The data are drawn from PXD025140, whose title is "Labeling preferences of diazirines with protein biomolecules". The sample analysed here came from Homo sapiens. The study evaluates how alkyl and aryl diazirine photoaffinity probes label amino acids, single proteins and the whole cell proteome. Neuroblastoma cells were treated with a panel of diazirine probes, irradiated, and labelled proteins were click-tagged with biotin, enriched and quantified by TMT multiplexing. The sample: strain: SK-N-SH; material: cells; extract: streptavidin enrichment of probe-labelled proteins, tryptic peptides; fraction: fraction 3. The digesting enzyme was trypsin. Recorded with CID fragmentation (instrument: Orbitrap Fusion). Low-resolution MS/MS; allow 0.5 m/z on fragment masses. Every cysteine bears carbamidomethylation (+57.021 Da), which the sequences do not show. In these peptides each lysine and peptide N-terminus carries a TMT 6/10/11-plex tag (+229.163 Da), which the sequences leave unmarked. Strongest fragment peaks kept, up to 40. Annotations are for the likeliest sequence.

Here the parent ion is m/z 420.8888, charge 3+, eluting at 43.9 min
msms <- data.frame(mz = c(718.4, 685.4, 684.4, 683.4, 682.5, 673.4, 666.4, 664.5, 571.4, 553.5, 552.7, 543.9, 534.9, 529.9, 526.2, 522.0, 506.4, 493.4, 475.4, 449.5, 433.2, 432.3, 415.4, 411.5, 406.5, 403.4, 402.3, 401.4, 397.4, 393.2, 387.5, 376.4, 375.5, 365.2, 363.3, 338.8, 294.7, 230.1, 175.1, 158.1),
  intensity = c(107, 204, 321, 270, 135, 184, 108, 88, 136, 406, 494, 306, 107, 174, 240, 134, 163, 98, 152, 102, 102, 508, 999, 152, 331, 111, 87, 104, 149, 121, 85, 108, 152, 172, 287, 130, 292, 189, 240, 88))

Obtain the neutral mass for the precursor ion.
Using (m/z − 1.00728) × 3, the mass is 1259.645 Da.

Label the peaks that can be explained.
{"y1": 175.1, "y3": 363.3, "y4": 526.2, "y5": 673.4, "y6++": 415.4, "b2": 432.3, "b3++": 294.7, "b6++": 493.4, "b7++": 543.9, "y1-NH3": 158.1, "b3-NH3": 571.4, "b7-H2O++": 534.9, "b2 M+1": 433.2}

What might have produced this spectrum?
SDRFYSTR (confidence 0.99)

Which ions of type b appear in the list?
b2, b3, b6 and b7.

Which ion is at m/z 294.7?
The peak at m/z 294.7 belongs to b3++, i.e. the first 3 residues (SDR), charge 2+.

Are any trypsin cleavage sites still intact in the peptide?
The sequence shows 1: after R3.

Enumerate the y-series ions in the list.
y1, y3, y4, y5 and y6.